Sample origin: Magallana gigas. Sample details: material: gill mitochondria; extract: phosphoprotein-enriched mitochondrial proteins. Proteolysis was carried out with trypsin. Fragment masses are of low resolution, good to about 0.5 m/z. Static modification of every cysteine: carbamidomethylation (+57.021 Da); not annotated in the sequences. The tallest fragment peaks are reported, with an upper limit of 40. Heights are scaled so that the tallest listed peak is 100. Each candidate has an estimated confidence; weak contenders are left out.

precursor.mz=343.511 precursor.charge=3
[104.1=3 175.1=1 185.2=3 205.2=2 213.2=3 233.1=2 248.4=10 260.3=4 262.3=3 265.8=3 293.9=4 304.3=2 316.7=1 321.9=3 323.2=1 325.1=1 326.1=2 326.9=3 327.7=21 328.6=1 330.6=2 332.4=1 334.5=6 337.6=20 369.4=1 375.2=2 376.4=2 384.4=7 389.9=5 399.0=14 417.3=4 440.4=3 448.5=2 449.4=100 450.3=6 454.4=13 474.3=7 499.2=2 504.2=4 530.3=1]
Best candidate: MTEHILER (confidence 99%)
Molecular formula: C43H73N13O14S
Calculated mass: 1027.5121 Da
Share of listed intensity explained: 55%
Cleavages seen: 6 of 7
Precursor neutral mass: 1027.511 Da
Peak labels: 304.3 is y2 +ER; 417.3 is y3 +L; 265.8 is y4(2+) +I; 334.5 is y5(2+) +H; 399.0 is y6(2+) +E; 449.4 is y7(2+) +T; 233.1 is b2 +MT; 337.6 is precursor-H2O(3+)